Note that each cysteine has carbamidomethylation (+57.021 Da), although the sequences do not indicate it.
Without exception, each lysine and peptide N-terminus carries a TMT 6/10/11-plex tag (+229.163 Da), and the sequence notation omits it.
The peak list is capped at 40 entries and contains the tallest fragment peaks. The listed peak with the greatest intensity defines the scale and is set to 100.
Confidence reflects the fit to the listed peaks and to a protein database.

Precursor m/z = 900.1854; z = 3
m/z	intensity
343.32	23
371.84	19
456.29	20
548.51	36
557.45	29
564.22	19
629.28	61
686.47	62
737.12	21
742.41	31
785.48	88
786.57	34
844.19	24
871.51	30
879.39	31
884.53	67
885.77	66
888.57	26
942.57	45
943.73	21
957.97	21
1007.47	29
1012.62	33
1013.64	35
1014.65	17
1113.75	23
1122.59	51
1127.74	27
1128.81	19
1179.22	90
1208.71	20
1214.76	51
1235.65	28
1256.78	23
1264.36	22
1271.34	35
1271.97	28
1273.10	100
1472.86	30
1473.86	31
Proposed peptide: IITEVVQTLSEENAAEIKPR
Estimated probability: 99%
Formula: C113[13C]8H206N28[15N]2O38 | Share of listed intensity explained: 63% | Backbone bonds with an ion: 15 of 19 | Protein: SWIB/MDM2 and DEK domain protein (PAPYR_3864, A0ABQ8UNX2) | Species: Paratrimastix pyriformis | Measured neutral mass: 2697.534 Da | Residues the ladder does not order: T3-E4, S10-E11, K18-R20
Fragment matches: y3 at 629.28; y4 at 742.41; y4 2+ at 371.84; y5 at 871.51; y6 at 942.57; y7 at 1013.64; y8 at 1127.74; y8 2+ at 564.22; y9 at 1256.78; y11 at 1472.86; y11 2+ at 737.12; y13 2+ at 844.19; y15 2+ at 957.97; y16 2+ at 1007.47; y18 2+ at 1122.59; b1 at 343.32; b2 at 456.29; b4 at 686.47; b5 at 785.48; b6 at 884.53; b7 at 1012.62; b8 at 1113.75; b14 2+ at 879.39; b9-H2O at 1208.71; y6 13C at 943.73; y7 13C at 1014.65; y8 13C at 1128.81; y11 13C at 1473.86

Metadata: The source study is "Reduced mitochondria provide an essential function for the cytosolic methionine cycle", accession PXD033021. Species of origin: Paratrimastix pyriformis. Sample details: material: cells; tmt channels: differential centrifugation subcellular fractions (LOPIT). The protein sample was treated with trypsin for digestion. Which instrument and fragmentation? Orbitrap Fusion and CID. The fragment scans are low resolution (about ±0.5 m/z).